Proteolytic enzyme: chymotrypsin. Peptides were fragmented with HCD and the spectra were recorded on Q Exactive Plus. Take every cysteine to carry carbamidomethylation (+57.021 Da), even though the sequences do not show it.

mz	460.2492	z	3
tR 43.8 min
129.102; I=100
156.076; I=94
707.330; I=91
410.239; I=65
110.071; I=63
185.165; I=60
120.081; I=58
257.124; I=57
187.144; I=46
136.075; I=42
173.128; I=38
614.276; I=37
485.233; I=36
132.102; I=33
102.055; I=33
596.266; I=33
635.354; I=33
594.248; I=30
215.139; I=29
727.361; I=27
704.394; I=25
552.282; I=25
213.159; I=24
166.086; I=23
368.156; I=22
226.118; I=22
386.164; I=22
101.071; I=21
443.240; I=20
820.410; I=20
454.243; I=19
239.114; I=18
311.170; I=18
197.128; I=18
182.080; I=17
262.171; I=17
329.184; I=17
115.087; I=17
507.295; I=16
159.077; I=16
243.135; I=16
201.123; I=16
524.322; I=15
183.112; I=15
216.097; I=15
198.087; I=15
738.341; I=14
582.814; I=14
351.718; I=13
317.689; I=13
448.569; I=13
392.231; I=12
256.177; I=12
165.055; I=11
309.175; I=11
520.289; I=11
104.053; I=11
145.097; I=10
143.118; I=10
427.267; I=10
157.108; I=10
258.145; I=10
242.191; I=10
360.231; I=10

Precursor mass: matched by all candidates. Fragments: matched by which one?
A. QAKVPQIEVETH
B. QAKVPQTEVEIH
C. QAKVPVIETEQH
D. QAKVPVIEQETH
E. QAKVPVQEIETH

A. Matching the b and y ions to the spectrum gives 8 for A, 4 for B, 3 for C, 5 for D and 5 for E.

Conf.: confident, 99%
Peak assignments:
* 156.076 = y1
* 410.239 = b4-NH3
* 110.071 = imm H
* 257.124 = y2
* 614.276 = y5
* 485.233 = y4
* 102.055 = imm E
* 596.266 = y5-H2O
* 635.354 = b6-NH3
* 727.361 = y6
* 368.156 = y3-H2O
* 386.164 = y3
* 101.071 = a1
* 454.243 = p-H2O³⁺
* 239.114 = y2-H2O
* 311.170 = b3-NH3
* 507.295 = b5-NH3
* 524.322 = b5
* 317.689 = b6-H2O²⁺
* 427.267 = b4